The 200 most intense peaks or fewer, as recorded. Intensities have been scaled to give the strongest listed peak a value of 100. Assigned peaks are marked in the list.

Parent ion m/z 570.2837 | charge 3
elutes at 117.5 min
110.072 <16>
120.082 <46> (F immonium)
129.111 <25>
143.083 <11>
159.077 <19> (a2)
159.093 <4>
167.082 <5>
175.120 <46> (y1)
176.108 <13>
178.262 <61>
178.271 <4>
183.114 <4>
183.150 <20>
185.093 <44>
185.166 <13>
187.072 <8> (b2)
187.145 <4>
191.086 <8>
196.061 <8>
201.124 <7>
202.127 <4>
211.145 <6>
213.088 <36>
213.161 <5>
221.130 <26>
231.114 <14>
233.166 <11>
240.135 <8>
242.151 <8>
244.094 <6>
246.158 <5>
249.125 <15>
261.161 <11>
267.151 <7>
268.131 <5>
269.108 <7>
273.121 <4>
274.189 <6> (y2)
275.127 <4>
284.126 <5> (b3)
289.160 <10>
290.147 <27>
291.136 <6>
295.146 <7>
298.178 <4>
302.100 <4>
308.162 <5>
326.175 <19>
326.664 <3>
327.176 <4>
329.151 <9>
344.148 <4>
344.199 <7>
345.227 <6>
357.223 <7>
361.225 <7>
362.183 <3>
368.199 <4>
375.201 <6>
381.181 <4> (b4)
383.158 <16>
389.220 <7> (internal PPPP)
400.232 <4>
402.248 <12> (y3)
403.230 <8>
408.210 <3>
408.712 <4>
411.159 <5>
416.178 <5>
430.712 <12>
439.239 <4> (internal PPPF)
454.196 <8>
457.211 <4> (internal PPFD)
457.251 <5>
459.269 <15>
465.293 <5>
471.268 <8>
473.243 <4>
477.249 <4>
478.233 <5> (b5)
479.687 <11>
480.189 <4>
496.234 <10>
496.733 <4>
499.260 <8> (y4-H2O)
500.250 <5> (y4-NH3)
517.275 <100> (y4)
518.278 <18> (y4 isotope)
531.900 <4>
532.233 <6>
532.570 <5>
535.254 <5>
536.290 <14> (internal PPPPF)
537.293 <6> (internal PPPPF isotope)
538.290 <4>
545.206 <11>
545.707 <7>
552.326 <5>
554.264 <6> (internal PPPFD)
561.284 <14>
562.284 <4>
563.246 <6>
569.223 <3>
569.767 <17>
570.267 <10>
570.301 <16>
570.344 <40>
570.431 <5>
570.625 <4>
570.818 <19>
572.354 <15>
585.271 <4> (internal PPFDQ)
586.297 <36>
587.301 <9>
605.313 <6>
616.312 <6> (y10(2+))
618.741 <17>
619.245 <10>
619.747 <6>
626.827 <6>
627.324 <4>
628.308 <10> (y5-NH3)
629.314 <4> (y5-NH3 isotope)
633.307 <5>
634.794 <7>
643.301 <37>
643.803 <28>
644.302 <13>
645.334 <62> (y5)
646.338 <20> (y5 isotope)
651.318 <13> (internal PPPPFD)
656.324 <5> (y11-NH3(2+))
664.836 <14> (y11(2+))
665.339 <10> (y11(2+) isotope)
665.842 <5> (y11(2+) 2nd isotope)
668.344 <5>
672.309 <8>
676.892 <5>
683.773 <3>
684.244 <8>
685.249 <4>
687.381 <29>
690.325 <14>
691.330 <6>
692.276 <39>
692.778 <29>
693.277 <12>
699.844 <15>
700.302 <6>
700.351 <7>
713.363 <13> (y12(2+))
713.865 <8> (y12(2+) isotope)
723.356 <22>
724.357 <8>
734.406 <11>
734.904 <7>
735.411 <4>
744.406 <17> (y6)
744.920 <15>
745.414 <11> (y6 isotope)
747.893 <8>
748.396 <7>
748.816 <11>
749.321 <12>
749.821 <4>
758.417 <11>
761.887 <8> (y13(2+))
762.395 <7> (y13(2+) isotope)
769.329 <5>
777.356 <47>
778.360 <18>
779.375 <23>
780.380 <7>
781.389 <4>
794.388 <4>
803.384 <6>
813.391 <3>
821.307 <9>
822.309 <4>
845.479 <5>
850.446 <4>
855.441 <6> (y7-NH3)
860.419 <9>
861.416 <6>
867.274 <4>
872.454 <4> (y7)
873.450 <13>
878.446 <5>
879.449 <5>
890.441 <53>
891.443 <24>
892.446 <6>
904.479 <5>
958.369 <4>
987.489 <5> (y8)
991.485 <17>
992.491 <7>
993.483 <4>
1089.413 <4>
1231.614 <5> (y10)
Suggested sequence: DAPPPPFDQVQDQVR
Match confidence: confident
Calculated monoisotopic mass: 1707.8216 Da
Mass error: +4.5 ppm
Intensity explained: 25%
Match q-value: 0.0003
Organism: Rhizobium etli
Neutral mass: 1707.829 Da
Residues whose order the peaks leave open: D1-A2, P6-F7

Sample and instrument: Organism(s): Rhizobium etli CFN 42. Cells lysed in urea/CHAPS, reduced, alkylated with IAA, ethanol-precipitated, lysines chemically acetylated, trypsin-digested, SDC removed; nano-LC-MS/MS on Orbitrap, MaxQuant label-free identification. The sample: strain: CFN42; material: bacteroids from root nodules; setting: symbiosis with Phaseolus vulgaris; time: 18 days post-inoculation. The protease used was trypsin. MS instrument: LTQ | fragmentation: HCD.